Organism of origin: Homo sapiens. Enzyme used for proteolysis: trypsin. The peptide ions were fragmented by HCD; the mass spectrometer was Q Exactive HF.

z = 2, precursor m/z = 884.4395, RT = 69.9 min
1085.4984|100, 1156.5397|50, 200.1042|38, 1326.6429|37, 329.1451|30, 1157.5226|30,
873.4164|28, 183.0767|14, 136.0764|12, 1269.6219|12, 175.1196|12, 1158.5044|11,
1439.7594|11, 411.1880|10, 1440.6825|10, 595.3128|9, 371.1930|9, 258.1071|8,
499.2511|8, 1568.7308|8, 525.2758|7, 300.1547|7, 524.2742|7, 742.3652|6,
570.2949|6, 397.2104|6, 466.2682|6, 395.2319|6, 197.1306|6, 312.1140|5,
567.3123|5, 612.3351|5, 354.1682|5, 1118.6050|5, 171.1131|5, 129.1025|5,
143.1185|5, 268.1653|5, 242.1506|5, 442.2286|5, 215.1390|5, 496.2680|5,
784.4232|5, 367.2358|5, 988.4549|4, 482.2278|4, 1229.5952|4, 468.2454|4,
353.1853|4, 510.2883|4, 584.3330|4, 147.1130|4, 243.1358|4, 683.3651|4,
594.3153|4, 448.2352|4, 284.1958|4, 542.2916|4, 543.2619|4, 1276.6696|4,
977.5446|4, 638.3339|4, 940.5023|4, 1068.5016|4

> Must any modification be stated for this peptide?
Yes, modified as follows: carbamidomethylation on C13.

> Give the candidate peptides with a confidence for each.
* AQELGLAPDMFFC(cam)LR (0.99)

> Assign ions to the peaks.
175.1196 is y1, 448.2352 is y3, 595.3128 is y4, 742.3652 is y5, 873.4164 is y6, 988.4549 is y7, 1085.4984 is y8, 1156.5397 is y9, 1269.6219 is y10, 1326.6429 is y11, 1568.7308 is y13, 200.1042 is b2, 329.1451 is b3, 442.2286 is b4, 499.2511 is b5, 612.3351 is b6, 683.3651 is b7, 183.0767 is b2-NH3, 312.1140 is b3-NH3, 482.2278 is b5-NH3, 594.3153 is b6-H2O, 143.1185 is int LG-CO, 171.1131 is int LG, 215.1390 is int EL-CO, 242.1506 is int GLA, 243.1358 is int EL, 258.1071 is int QE, 284.1958 is int LGL, 300.1547 is int ELG, 353.1853 is int QEL-H2O, 371.1930 is int QEL, 397.2104 is int LAPD

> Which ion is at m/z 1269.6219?
m/z 1269.6219 is assigned as y10, that is, the last 10 residues (LAPDMFFCLR), charge 1+.

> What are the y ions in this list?
y1, y3, y4, y5, y6, y7, y8, y9, y10, y11 and y13.

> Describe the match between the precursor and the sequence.
The expected m/z is 884.4315, making the error +9.1 ppm.